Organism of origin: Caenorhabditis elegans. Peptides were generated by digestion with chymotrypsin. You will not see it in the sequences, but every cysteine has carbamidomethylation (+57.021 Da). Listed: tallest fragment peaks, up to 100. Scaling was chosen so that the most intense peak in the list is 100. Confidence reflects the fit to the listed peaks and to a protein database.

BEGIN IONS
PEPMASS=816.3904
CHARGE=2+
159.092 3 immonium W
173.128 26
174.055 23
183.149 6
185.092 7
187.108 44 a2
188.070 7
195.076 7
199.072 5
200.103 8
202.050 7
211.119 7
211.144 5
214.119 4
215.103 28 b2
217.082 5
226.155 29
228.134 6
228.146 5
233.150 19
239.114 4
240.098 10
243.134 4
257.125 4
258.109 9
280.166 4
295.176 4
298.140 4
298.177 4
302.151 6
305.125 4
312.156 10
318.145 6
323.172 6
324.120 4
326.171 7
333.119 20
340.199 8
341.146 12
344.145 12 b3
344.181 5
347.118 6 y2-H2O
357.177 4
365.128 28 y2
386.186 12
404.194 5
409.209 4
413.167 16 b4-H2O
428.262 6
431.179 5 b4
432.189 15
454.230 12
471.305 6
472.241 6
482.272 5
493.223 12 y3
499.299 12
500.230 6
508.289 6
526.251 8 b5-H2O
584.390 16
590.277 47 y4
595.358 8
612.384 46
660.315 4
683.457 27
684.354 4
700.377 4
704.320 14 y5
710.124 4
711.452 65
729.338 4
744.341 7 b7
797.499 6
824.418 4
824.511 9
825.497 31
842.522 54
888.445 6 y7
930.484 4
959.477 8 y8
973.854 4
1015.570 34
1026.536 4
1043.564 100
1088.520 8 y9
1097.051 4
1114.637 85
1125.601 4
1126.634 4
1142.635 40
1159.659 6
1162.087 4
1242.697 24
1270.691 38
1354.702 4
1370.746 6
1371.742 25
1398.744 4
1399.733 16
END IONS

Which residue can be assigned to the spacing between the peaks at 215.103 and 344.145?
The gap equals 129.042 and corresponds to glutamate (E), which has a residue mass of 129.043.

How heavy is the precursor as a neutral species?
The neutral mass is 1630.766 Da, from (m/z − 1.00728) × 2.

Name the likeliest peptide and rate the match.
DVESLEAAINPKCW
ID confidence: 99%

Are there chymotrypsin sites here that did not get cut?
1 (after L5).

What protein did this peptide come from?
Large ribosomal subunit protein uL15m (mrpl-15, Q9BPN6), residues 180 to 193.

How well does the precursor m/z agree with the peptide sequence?
The calculated m/z is 816.3903, so the error is +0.1 ppm.

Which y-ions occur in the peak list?
y2, y3, y4, y5, y7, y8 and y9.